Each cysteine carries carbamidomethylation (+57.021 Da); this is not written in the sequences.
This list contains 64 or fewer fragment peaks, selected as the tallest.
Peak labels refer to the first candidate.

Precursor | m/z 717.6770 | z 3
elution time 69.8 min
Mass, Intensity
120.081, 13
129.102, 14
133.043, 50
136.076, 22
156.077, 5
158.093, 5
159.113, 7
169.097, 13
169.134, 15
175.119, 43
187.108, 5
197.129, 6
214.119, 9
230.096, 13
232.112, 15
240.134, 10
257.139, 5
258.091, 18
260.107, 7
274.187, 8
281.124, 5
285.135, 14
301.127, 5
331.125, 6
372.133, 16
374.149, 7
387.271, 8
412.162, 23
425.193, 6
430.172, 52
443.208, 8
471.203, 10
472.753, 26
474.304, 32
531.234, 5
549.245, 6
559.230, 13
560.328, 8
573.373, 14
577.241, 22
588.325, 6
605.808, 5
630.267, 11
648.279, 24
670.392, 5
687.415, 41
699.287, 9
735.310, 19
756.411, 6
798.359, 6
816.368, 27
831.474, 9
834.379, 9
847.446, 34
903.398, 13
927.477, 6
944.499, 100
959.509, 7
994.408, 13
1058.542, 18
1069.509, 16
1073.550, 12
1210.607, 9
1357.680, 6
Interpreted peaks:
mz,ion
175.119,y1
274.187,y2
387.271,y3
474.304,y4
573.373,y5
687.415,y6
847.446,y7
944.499,y8
472.753,y8++
1058.542,y9
430.172,b3
577.241,b4
648.279,b5
735.310,b6
834.379,b7
994.408,b8
158.093,y1-NH3
670.392,y6-NH3
927.477,y8-NH3
412.162,b3-H2O
559.230,b4-H2O
630.267,b5-H2O
816.368,b7-H2O
549.245,a4
159.113,internal-SV-CO
169.097,internal-SV-H2O
187.108,internal-SV
214.119,internal-VN
230.096,internal-PC-CO
232.112,internal-VC-CO
257.139,internal-HF-CO
258.091,internal-PC
260.107,internal-VC
285.135,internal-HF
372.133,internal-NPC
374.149,internal-CVN
471.203,internal-CVNP
120.081,imm. F
133.043,imm. C(cam)
136.076,imm. Y
Possible peptides:
#1 EYHFASVCVNPCNVSLVR	very strong, 99%
Theoretical neutral mass: 2150.0037 Da
Error: +2.5 ppm
Cleavages seen: 15 of 17
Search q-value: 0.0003
Species: Treponema denticola
Measured neutral mass: 2150.009 Da
Stretches of unproven order: E1-H3

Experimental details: Sample organism: Treponema denticola ATCC 35405. Recorded for this sample: strain: ATCC 35405. Enzymatic digestion was performed using trypsin. Acquisition details: instrument Q Exactive, fragmentation HCD.